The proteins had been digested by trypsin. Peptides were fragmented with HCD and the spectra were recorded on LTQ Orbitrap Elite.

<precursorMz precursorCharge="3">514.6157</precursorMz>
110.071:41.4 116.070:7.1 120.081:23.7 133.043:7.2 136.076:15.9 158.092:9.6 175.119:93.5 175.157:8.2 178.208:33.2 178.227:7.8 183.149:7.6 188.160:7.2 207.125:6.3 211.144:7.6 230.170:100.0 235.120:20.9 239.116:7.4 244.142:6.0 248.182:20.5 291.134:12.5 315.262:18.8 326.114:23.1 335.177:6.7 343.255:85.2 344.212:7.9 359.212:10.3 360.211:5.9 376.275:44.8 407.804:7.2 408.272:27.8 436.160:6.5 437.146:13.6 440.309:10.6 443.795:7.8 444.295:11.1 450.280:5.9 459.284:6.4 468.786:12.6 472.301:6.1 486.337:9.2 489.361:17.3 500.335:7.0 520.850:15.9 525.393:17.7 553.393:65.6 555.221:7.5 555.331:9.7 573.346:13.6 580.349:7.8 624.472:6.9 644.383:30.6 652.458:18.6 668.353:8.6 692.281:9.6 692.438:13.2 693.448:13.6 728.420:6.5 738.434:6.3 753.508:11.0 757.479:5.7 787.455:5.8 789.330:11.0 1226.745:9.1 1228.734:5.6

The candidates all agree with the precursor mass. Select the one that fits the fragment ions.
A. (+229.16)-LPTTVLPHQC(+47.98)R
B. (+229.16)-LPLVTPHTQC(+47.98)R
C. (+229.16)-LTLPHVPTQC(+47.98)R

B, which is (+229.16)-LPLVTPHTQC(+47.98)R. The b and y ion matches total 4 for A, 10 for B and 5 for C.

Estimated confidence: strong
Annotated peaks:
- 110.071: immonium H
- 158.092: y1-NH3
- 175.119: y1
- 230.170: cleaved tag
- 315.262: a1
- 326.114: y2
- 343.255: b1
- 436.160: y3-H2O
- 437.146: y3-NH3
- 440.309: b2
- 525.393: a3
- 553.393: b3
- 555.221: y4
- 652.458: b4
- 692.281: y5
- 753.508: b5
- 789.330: y6